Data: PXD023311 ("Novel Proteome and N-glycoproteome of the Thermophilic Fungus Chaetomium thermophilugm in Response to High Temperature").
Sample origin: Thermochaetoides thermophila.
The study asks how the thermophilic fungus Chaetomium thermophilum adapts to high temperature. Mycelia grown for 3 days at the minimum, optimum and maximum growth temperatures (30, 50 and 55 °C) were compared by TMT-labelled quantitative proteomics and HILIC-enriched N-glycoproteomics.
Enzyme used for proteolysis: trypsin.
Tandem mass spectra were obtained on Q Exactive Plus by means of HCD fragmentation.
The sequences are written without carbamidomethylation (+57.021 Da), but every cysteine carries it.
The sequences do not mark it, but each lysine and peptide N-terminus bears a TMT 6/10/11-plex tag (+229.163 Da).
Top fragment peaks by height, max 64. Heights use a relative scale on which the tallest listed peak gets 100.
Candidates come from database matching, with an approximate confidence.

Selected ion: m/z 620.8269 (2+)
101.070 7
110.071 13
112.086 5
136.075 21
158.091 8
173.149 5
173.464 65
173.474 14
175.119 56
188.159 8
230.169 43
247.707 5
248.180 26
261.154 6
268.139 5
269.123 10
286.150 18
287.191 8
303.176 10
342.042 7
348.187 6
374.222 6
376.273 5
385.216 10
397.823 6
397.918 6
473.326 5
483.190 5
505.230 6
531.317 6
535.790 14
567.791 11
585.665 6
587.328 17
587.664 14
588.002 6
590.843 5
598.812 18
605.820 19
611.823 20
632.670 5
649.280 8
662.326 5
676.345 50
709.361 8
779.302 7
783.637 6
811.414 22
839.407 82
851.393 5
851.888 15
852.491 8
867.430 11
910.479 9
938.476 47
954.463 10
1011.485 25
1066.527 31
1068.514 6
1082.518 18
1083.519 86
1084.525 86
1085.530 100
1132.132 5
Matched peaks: 175.119 y1 | 303.176 y2 | 709.361 y6 | 867.430 y8 | 954.463 y9 | 287.191 b1 | 374.222 b2 | 676.345 b6 | 839.407 b7 | 938.476 b8 | 1066.527 b9 | 158.091 y1-NH3 | 286.150 y2-NH3 | 385.216 y3-NH3 | 811.414 a7 | 910.479 a8 | 611.823 precursor-H2O²⁺ | 101.070 imm Q | 112.086 imm R-NH3 | 136.075 imm Y | 230.169 whole tag
Best hit: GSGTSGYVQR, probability 0.99
Molecular formula: C49[13C]4H86N15[15N]O18
Theoretical neutral mass: 1239.6411 Da
Explained intensity: 41%
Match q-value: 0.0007
From protein: Putative pre-mRNA splicing protein (CTHT_0022970, G0S4I7)
Protein positions: 12-21
Neutral mass: 1239.639 Da
Order not shown by the fragments: G3-T4, S5-G6